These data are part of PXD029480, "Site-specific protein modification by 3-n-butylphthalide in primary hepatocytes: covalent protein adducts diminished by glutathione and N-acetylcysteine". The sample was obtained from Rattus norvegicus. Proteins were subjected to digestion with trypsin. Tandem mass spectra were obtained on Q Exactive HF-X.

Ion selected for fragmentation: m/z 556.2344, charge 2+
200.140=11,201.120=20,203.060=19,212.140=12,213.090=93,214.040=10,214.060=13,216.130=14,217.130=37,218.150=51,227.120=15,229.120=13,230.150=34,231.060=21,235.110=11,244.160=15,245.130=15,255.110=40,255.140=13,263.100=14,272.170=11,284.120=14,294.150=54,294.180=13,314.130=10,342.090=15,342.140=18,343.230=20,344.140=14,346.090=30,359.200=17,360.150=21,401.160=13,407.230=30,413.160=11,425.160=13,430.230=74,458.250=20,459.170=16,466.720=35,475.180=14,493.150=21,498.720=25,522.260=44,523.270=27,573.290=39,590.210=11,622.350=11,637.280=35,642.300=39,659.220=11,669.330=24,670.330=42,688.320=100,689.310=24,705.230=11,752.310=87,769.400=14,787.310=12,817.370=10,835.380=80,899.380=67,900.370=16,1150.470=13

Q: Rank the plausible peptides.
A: DPFDDDLM[Oxidation]K (confidence 0.99)

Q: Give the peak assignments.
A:
y2 +M[Oxidation]K 294.150
y3 +L 407.230
y4 +D 522.260
y5 +D 637.280
y6 +D 752.310
y7 +F 899.380
y8²⁺ +P 498.720
b2 +DP 213.090
b3 +F 360.150
b4 +D 475.180
b5 +D 590.210
b6 +D 705.230
y2-CH4SO 230.150
y3-CH4SO 343.230
y5-CH4SO 573.290
y7-CH4SO 835.380
y8-CH4SO²⁺ 466.720
b3-H2O 342.140
int(DDD) 346.090
int(DDDL) 459.170

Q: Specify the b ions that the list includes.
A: b2, b3, b4, b5 and b6.

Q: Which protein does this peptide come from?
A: Long-chain-fatty-acid--CoA ligase 5 (Acsl5, O88813), residues 213 to 221.